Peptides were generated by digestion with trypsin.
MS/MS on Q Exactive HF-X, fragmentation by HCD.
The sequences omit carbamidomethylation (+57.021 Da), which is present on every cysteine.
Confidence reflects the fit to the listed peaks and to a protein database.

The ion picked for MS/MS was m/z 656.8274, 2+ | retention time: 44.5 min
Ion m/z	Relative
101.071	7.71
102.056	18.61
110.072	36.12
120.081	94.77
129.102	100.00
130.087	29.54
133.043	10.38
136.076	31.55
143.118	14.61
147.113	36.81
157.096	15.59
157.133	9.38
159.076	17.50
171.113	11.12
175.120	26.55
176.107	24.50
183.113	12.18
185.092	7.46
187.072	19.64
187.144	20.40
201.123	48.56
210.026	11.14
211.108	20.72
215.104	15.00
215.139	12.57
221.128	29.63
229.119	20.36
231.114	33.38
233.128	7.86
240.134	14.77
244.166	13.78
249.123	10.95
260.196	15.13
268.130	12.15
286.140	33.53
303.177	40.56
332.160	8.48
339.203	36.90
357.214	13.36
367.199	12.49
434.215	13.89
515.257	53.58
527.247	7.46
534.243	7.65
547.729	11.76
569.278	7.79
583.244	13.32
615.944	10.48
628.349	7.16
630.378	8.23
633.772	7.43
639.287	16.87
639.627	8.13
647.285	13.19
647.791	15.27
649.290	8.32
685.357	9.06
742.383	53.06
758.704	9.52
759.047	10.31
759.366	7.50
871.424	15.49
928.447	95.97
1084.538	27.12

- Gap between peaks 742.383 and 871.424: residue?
  The interval measures 129.041 and matches glutamate (E), residue mass 129.043.

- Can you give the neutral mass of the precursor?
  With 1.00728 as the proton mass, (m/z − 1.00728) × 2 = 1311.640 Da.

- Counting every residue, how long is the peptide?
  Residue count: 14.

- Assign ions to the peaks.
  175.120 is y1, 303.177 is y3, 515.257 is y5, 685.357 is y7, 742.383 is y8, 871.424 is y9, 928.447 is y10, 1084.538 is y12, 229.119 is b2, 286.140 is b3, 211.108 is b2-H2O, 268.130 is b3-H2O, 367.199 is b4-H2O, 102.056 is a1, 201.123 is a2

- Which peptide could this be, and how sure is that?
  EVGVGEGGLPDGAR
How sure: near certain